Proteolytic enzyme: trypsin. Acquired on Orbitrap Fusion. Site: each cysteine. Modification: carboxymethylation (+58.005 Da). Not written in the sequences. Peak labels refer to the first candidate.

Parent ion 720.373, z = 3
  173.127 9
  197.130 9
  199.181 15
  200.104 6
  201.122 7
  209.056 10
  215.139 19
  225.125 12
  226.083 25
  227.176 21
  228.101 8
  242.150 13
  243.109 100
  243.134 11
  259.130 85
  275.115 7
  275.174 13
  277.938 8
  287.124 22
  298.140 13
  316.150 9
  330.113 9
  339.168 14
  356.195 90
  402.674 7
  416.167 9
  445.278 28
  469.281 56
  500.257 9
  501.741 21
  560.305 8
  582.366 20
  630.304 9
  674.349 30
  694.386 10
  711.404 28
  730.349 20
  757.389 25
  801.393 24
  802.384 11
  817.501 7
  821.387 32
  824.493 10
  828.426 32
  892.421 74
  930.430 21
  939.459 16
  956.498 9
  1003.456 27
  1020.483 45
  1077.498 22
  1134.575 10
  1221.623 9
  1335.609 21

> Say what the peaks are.
275.174 y2+; 445.278 y4+; 560.305 y5+; 674.349 y6+; 821.387 y7+; 892.421 y8+; 1020.483 y9+; 243.109 b2+; 356.195 b3+; 469.281 b4+; 582.366 b5+; 711.404 b6+; 824.493 b7+; 757.389 y7-CH4SO+; 828.426 y8-CH4SO+; 1003.456 y9-NH3+; 501.741 y9-H2O++; 226.083 b2-NH3+; 339.168 b3-NH3+; 694.386 b6-NH3+; 173.127 SL-CO internal; 199.181 LI-CO internal; 200.104 QA internal; 201.122 SL internal; 215.139 IE-CO internal; 225.125 IE-H2O internal; 227.176 LI internal; 242.150 QL internal; 243.134 IE internal; 298.140 IDS-H2O internal; 316.150 IDS internal

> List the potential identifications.
NQLIIEIDSLQAM(+15.99)NDGLQK (confident)

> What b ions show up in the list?
b2, b3, b4, b5, b6 and b7.

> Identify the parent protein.
Paramyosin (MEDL_24660, A0A8S3RM96), residues 148 to 166.

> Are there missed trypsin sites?
No missed sites.